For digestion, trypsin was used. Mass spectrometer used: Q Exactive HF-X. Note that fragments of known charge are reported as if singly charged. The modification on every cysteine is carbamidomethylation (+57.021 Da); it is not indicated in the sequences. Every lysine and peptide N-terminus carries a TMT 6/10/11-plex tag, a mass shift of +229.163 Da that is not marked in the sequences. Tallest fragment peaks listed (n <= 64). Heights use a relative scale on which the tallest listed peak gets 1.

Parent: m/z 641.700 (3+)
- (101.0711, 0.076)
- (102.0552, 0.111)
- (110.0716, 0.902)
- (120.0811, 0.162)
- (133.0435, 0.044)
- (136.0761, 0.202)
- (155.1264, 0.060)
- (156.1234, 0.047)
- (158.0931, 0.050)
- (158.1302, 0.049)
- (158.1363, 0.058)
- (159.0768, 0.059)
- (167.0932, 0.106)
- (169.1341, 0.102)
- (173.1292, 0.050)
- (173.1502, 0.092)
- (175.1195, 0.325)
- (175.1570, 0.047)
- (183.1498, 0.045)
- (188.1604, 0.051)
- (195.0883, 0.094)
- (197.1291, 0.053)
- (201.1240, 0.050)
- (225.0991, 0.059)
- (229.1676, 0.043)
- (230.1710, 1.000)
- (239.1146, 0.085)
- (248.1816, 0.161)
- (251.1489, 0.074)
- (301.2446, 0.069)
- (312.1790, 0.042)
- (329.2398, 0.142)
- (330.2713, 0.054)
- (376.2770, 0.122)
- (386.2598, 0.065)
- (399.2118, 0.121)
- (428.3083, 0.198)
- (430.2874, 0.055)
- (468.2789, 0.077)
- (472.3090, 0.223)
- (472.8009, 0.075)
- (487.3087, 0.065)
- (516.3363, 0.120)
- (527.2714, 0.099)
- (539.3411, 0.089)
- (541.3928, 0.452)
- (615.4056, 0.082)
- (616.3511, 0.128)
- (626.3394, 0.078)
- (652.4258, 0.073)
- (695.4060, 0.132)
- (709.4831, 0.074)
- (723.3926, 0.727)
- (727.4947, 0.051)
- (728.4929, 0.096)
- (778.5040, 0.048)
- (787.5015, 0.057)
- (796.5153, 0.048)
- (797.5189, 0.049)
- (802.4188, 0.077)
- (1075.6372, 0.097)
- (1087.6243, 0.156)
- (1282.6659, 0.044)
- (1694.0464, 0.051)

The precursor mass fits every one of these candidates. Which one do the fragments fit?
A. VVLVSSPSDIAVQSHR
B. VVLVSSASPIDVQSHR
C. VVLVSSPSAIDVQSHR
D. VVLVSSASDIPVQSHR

Answer: D, VVLVSSASDIPVQSHR.

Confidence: very high
Peak identities: tag ion = 230.1710; imm(H) = 110.0716; y6 = 723.3926; b3 = 541.3928; y1 = 175.1195; b2 = 428.3083; b9 = 1087.6243; b1 = 329.2398; y3 = 399.2118; internal PV-28 = 169.1341; y4 = 527.2714; y5 = 626.3394; imm(Q) = 101.0711; b5-18 = 709.4831; a1 = 301.2446; internal SA = 159.0768; internal SH = 225.0991; internal PV = 197.1291; b5 = 727.4947; y1-17 = 158.0931; b6-18 isotope = 797.5189; b6-18 = 796.5153; y2 = 312.1790